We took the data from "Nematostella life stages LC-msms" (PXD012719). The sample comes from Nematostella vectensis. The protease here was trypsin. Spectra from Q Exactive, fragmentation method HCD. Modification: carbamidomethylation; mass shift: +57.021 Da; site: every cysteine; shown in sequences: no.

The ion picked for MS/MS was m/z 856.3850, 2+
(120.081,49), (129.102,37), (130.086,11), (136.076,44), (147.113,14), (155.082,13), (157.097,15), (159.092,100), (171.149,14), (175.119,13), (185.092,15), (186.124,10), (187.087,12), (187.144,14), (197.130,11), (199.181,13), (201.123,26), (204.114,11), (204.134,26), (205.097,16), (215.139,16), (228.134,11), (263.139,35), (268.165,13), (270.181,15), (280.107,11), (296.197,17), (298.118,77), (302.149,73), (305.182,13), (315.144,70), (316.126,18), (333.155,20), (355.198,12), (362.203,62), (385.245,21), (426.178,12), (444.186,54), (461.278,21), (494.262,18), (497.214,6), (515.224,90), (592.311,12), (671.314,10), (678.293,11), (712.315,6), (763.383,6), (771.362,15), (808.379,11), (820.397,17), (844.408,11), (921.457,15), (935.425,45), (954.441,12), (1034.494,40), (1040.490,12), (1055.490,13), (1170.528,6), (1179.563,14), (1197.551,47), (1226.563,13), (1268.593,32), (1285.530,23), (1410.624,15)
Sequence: [+42.0106]-SWQAYVDNNMVGTGK [very likely]
Modifications: acetylation on the N-terminus; Precursor error: -6.8 ppm; Matched intensity: 58%; Bond coverage: 11 of 14; Taxon: Nematostella vectensis; Observed mass: 1710.755 Da
Peak annotations:
- 159.092: imm. W
- 515.224: b4+
- 298.118: b2-H2O+
- 315.144: internal WQ
- 362.203: y4+
- 444.186: b3+
- 1197.551: y11+
- 935.425: y9+
- 136.076: imm. Y
- 1034.494: y10+
- 129.102: y1-H2O+
- 263.139: internal YV
- 1268.593: y12+
- 204.134: y2+
- 316.126: b2+
- 820.397: y8+
- 157.097: internal VG
- 147.113: y1+
- 305.182: y3+
- 426.178: b3-H2O+
- 592.311: y6+
- 678.293: b5+
- 130.086: y1-NH3+
- 186.124: y2-H2O+
- 497.214: b4-H2O+